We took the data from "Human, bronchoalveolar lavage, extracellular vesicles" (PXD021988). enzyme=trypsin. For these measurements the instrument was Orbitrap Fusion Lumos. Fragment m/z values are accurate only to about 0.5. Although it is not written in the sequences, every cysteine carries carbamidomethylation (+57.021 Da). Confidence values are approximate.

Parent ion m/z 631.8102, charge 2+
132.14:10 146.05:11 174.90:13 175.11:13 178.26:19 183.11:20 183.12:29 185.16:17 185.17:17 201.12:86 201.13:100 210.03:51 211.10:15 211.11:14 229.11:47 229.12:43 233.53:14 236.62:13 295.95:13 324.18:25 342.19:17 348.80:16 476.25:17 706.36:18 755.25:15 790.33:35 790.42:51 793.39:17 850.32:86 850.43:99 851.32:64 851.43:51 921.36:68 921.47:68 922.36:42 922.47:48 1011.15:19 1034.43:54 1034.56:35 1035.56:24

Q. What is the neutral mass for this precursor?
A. It comes to 1261.606 Da, via (m/z − 1.00728) × 2.

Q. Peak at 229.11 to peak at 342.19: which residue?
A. The observed gap, 113.08, agrees with the residue mass of leucine or isoleucine (L/I), 113.08.

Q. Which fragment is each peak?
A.
- a2, 201.13
- b2, 229.11
- b3-H2O, 324.18
- b3, 342.19
- y4, 476.25
- y6, 706.36
- y7, 793.39
- y8, 850.43
- y8 iso1, 851.32
- y9, 921.47
- y9 iso1, 922.36
- y10, 1034.43

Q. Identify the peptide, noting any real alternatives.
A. EVLAGSETAEEK (prob. 99%)

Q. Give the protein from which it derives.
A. Glutamate-rich protein 3 (ERICH3, Q5RHP9), residues 1358 to 1369.